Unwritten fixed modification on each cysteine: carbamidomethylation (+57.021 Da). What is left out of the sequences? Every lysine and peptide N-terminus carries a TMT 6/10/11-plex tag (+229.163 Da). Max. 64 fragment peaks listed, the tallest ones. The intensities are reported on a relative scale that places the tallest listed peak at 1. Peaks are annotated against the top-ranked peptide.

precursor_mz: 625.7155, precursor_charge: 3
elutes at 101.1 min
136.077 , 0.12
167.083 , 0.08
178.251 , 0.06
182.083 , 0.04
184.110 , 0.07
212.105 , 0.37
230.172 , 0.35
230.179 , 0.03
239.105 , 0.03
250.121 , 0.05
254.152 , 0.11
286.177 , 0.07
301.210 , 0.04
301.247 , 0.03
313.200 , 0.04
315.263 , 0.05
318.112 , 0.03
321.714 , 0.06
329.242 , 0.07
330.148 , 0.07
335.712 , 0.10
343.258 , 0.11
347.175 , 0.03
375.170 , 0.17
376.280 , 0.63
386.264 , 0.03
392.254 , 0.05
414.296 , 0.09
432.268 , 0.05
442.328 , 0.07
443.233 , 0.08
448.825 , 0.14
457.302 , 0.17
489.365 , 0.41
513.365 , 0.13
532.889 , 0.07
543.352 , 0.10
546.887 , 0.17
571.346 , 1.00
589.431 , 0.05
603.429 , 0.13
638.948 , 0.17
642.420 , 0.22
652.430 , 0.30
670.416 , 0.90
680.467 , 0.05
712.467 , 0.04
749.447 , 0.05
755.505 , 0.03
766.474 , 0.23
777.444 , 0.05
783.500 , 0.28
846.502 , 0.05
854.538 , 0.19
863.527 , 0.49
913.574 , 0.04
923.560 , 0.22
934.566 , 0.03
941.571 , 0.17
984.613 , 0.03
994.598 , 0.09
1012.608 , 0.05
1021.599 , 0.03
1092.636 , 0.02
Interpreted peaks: 376.280 [y1+ +K]; 489.365 [y2+ +I]; 652.430 [y3+ +Y]; 766.474 [y4+ +N]; 863.527 [y5+ +P]; 432.268 [y5++]; 934.566 [y6+ +A]; 1021.599 [y7+ +S]; 1092.636 [y8+ +A]; 343.258 [b1+ +I]; 457.302 [b2+ +N]; 571.346 [b3+ +N]; 670.416 [b4+ +V]; 783.500 [b5+ +L]; 854.538 [b6+ +A]; 941.571 [b7+ +S]; 1012.608 [b8+ +A]; 749.447 [y4-NH3+]; 846.502 [y5-NH3+]; 923.560 [b7-H2O+]; 994.598 [b8-H2O+]; 315.263 [a1+]; 543.352 [a3+]; 642.420 [a4+]; 755.505 [a5+]; 913.574 [a7+]; 984.613 [a8+]; 184.110 [internal PN-CO]; 212.105 [internal PN]; 375.170 [internal PNY]; 136.077 [imm(Y)]; 230.172 [whole tag]
Leading candidate: INNVLASAPNYIK, 99%
Precursor error: +11.5 ppm
Bonds covered: 12 of 12
Taxon: Desulfitobacterium hafniense
Order taken from the database: none

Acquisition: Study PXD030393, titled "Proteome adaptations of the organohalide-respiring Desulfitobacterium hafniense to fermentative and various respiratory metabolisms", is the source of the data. The sample was obtained from Desulfitobacterium hafniense DCB-2. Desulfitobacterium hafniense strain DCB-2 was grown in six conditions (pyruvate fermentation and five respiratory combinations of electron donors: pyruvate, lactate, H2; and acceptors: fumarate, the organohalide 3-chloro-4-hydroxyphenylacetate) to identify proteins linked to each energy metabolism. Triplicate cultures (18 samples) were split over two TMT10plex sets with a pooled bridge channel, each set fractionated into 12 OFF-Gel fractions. Sample details: strain: DCB-2; material: cells; extract: OFF-Gel peptide fraction; fraction: 12. Protease used: trypsin. Acquired on Orbitrap Fusion Lumos with HCD.